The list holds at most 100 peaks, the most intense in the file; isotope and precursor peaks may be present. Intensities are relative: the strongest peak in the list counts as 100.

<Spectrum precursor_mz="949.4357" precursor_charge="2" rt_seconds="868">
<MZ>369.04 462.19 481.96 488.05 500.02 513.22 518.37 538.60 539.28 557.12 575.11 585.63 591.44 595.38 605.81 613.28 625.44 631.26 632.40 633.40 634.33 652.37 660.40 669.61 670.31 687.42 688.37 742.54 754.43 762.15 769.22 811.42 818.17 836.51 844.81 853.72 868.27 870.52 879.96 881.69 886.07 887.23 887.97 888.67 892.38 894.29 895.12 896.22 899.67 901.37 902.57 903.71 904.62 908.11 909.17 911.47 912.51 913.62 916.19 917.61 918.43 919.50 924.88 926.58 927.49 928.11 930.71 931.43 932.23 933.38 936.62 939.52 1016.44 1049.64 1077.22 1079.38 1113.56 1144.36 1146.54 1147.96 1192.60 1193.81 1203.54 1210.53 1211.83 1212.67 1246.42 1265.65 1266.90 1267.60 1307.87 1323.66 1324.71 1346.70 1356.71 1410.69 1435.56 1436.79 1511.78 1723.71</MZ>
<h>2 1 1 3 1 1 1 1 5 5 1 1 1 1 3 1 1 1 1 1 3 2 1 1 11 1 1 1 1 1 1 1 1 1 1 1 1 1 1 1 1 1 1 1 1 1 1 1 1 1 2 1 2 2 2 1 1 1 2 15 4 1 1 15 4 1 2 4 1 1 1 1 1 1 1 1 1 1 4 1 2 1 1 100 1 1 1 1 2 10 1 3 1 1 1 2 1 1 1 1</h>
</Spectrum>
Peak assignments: 488.05 = b4, 605.81 = y9++, 670.31 = b6-H2O, 1192.60 = y9-H2O, 1210.53 = y9, 1323.66 = y10, 1324.71 = y10 isotope, 1410.69 = y11
Interpretation: [+57.0215]-ISETSLPPDM[+15.9949]YEC[+71.0371]LR
Match confidence: long shot

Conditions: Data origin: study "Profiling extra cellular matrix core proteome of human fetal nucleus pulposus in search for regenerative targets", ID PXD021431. The origin of the sample is Homo sapiens. Enzyme used for proteolysis: trypsin. Fragmentation by CID; spectra measured on LTQ Orbitrap Velos. Fragment masses are of low resolution, good to about 0.5 m/z.